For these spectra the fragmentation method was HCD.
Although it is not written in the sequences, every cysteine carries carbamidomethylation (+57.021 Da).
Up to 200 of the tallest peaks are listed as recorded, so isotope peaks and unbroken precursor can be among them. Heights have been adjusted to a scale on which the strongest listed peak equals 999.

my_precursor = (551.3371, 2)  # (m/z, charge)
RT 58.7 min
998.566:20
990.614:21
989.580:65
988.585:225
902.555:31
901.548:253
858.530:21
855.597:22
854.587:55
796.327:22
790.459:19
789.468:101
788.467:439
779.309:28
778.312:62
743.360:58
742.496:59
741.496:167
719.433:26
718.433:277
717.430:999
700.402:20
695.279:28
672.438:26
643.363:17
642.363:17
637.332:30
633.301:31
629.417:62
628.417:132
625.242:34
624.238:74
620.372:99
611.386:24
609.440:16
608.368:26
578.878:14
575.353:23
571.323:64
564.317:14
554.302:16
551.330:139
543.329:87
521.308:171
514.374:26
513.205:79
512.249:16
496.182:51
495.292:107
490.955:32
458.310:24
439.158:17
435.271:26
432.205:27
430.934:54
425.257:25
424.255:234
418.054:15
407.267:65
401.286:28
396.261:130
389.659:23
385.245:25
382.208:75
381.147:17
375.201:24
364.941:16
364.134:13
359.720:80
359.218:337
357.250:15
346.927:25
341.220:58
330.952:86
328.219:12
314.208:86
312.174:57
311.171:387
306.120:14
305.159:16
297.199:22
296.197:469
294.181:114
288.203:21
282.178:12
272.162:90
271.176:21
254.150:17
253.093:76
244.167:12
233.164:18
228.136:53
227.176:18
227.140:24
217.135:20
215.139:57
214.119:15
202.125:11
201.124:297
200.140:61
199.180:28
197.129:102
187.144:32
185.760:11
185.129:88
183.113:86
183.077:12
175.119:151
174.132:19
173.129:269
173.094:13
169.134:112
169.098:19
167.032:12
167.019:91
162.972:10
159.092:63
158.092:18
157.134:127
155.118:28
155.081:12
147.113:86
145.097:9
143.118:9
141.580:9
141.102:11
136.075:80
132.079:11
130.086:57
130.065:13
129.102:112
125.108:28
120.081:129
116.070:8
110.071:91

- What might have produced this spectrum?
  LSLAPVNIFK, almost certain

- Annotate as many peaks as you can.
  y(1) (147.11); y(2) (294.18); y(3) (407.27); y(4) (521.31); y(5) (620.37); y(6) (717.43); y(6)++ (359.22); y(7) (788.47); y(8) (901.55); y(9) (988.59); b(2) (201.12); b(3) (314.21); b(4) (385.25); y(1)-H2O (129.10); y(1)-NH3 (130.09); y(6)-NH3 (700.40); b(2)-H2O (183.11); b(3)-H2O (296.20); a(2) (173.13); a(4) (357.25); internal-AP-CO (141.10); internal-LA-CO (157.13); internal-AP (169.10); internal-PV-CO (169.13); internal-LA (185.13); internal-PV (197.13); internal-NI-CO (200.14); internal-VN (214.12); internal-NI (228.14); internal-SLA-H2O (254.15); internal-SLA (272.16); internal-PVN (311.17); internal-NIF (375.20); internal-APVN (382.21); internal-PVNI (424.26); internal-PVNIF (571.32); immonium F (120.08); a(2) 13C (174.13); b(2) 13C (202.13); b(3)-H2O 13C (297.20); internal-PVN 13C (312.17); y(6)++ 13C (359.72); internal-PVNI 13C (425.26); y(6) 13C (718.43); y(6) 13C2 (719.43); y(7) 13C (789.47); y(8) 13C (902.56); y(9) 13C (989.58)

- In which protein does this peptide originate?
  T-complex protein 1 subunit beta (CCT2, P78371), residues 4 to 13.